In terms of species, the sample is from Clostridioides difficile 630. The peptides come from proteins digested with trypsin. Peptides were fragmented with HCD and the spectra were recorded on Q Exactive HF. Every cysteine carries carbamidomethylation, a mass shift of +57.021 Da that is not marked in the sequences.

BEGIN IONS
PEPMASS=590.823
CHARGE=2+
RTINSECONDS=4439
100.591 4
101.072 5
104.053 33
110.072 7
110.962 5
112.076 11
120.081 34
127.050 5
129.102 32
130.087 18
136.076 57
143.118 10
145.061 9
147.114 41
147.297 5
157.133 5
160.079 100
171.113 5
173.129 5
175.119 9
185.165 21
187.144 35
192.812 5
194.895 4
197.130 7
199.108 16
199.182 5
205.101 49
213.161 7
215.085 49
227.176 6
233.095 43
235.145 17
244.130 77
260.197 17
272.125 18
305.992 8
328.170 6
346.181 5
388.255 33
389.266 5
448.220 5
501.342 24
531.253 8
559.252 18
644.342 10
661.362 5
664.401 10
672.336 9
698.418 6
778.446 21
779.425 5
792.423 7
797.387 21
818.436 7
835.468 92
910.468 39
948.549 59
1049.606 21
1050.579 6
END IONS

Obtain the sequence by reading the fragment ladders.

Precursor at m/z 590.823 and 2+, hence neutral mass 1179.631 Da.

Stepping through the y ions from the C-terminus, beginning from water plus a proton (19.018):
y1 147.114: +128.096 = K
y2 260.197: +113.083 = L/I
y(n) 388.255: +128.058 = a gap that fits Q, or A + G (order open)
y(n) 501.342: +113.087 = L/I
y(n) 664.401: +163.059 = Y
y(n) 778.446: +114.045 = N
y(n) 835.468: +57.022 = G
y(n) 948.549: +113.081 = L/I
y(n) 1049.606: +101.057 = T
Gap between the last y ion and the whole peptide (MH+): 131.03 = M

Reading the b ions from the N-terminus, with a proton (1.007) as the start:
b2 233.095: +232.088 = a gap that fits M + T (order open)
b3 346.181: +113.086 = L/I

Reading, N- to C-terminus: MTLGNYL[128.058 Da]LK (unresolved stretches are given as masses). Any L could be I.

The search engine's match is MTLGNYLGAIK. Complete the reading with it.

128.058: GA, 128.059 by calculation
Total: 1179.632 Da calculated, 1179.631 Da from the precursor.

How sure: 0.99
Peak identities:
m/z 147.114: y1
m/z 260.197: y2
m/z 388.255: y4
m/z 501.342: y5
m/z 664.401: y6
m/z 778.446: y7
m/z 835.468: y8
m/z 948.549: y9
m/z 1049.606: y10
m/z 233.095: b2
m/z 346.181: b3
m/z 129.102: y1-H2O
m/z 130.087: y1-NH3
m/z 818.436: y8-NH3
m/z 215.085: b2-H2O
m/z 328.170: b3-H2O
m/z 205.101: a2
m/z 143.118: internal LG-CO
m/z 171.113: internal LG
m/z 448.220: internal LGNY
m/z 104.053: imm M
m/z 136.076: imm Y